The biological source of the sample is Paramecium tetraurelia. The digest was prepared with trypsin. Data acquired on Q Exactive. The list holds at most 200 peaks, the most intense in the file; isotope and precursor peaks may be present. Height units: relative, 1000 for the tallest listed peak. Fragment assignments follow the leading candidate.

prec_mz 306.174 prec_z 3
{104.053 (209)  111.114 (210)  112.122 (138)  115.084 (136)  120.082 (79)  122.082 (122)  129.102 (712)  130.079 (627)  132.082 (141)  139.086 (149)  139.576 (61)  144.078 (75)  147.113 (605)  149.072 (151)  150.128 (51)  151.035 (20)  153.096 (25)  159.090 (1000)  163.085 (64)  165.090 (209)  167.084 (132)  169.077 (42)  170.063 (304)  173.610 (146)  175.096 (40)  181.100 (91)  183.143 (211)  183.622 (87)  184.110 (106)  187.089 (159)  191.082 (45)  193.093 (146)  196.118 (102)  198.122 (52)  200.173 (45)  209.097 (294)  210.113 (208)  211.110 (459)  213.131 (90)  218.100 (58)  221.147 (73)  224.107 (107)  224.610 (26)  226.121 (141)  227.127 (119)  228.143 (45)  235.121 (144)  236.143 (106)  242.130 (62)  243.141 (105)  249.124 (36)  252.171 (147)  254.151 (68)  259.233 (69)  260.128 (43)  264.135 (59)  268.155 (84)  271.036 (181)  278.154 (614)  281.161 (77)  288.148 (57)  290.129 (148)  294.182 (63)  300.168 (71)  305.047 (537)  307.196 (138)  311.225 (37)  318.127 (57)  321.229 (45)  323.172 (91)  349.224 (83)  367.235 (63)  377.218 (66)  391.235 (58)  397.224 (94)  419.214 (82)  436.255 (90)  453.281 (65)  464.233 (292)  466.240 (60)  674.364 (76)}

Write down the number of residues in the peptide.
7 residues long.

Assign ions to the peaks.
147.113 y1 +K, 278.154 y2 +M, 464.233 y3 +W, 674.364 y5 +PL, 243.141 b2 +NK, 453.281 b4 +PL, 129.102 y1-H2O, 224.107 y3-NH3++, 226.121 b2-NH3, 323.172 b3-NH3, 436.255 b4-NH3, 300.168 precursor-H2O+++, 397.224 internal PLW, 104.053 M immonium, 159.090 W immonium, 224.610 y3-NH3++ isotope

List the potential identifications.
NKPLWMK [fairly confident, 85%]

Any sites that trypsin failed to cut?
No missed cleavages.

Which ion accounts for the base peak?
m/z 159.090: W immonium, the immonium ion of tryptophan.